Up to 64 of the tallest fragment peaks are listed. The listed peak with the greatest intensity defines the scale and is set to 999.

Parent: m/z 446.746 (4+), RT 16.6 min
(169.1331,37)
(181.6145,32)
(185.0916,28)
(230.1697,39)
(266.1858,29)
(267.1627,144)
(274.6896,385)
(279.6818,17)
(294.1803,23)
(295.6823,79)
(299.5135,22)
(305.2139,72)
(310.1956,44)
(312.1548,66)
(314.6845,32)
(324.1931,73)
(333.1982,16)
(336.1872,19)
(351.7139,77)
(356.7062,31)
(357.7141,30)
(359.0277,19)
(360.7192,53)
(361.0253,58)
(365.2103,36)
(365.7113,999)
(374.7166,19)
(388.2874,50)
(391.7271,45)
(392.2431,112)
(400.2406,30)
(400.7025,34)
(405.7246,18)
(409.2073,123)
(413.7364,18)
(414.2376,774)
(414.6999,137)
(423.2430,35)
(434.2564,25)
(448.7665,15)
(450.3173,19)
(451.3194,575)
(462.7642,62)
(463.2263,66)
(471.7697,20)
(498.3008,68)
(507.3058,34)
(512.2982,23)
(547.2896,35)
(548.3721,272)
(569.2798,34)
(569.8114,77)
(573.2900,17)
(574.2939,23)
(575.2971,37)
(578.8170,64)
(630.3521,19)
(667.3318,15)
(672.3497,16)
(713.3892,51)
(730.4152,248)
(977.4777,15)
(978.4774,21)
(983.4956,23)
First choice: [+304.2071]-ERGT[+79.9663]PPVDPK[+304.2071] - 0.99
Modifications: a TMTpro tag on the N-terminus, phosphorylation on T4 and a TMTpro tag on K10
Monoisotopic mass: 1782.9526 Da
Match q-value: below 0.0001
Source protein: Protein PRRC2A (PRRC2A, P48634)
Protein positions: 779-788
Organism: Homo sapiens
Neutral mass: 1782.955 Da
Stretches of unproven order: P6-D8
Interpreted peaks:
* 365.7113 = b4-H3PO4 2+
* 414.2376 = b5-H3PO4 2+
* 451.3194 = y1
* 274.6896 = y2 2+
* 548.3721 = y2
* 730.4152 = b4-H3PO4
* 414.6999 = b4 2+
* 409.2073 = int. PPVD
* 295.6823 = b2 2+
* 569.8114 = b8-H3PO4 2+
* 324.1931 = b3 2+
* 305.2139 = tag ion
* 463.2263 = b5 2+
* 312.1548 = int. PVD
* 462.7642 = b6-H3PO4 2+
* 434.2564 = b1
* 294.1803 = int. PPV
* 512.2982 = b7-H3PO4 2+
* 630.3521 = b3-NH3
* 667.3318 = b9 2+

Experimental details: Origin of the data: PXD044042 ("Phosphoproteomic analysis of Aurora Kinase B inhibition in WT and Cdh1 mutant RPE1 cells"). The specimen is from Homo sapiens. Conditions of this sample: strain: RPE1; material: cells; tmt mix: wild type and Cdh1 mutant, barasertib and untreated. The digestion used trypsin. Mass spectrometer Orbitrap Eclipse, fragmentation HCD.